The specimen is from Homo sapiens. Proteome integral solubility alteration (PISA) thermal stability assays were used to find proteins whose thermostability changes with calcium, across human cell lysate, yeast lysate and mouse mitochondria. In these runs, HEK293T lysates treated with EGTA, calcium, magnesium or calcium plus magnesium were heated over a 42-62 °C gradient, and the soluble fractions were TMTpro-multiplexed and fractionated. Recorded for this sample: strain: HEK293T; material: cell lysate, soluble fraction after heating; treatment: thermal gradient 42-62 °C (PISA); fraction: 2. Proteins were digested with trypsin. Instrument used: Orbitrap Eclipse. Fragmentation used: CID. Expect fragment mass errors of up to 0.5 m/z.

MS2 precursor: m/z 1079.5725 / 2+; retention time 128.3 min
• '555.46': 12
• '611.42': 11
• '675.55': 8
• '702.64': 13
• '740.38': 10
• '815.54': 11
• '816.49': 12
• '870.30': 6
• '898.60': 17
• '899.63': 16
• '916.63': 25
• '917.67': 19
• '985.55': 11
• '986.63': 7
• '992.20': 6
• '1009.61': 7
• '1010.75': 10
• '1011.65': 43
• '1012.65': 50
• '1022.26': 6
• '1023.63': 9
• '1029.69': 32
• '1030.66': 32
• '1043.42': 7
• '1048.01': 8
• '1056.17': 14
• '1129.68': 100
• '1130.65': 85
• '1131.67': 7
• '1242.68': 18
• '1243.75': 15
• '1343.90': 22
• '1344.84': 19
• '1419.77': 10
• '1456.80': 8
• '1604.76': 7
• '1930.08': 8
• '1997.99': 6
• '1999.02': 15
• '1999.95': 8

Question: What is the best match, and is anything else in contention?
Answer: (+304.21)-SYFLTIPYEEC(+57.02)K(+304.21)
Assignment confidence: 99%

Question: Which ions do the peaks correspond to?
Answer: 555.46: b2, 611.42: y2, 702.64: b3, 740.38: y3, 815.54: b4, 898.60: b5-18, 916.63: b5, 917.67: b5 iso1, 1011.65: b6-18, 1029.69: b6, 1129.68: y6, 1130.65: y6 iso1, 1242.68: y7, 1243.75: y7 iso1, 1343.90: y8, 1344.84: y8 iso1, 1456.80: y9

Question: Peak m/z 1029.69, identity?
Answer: m/z 1029.69 = b6; the first 6 residues (SYFLTI), charge 1+.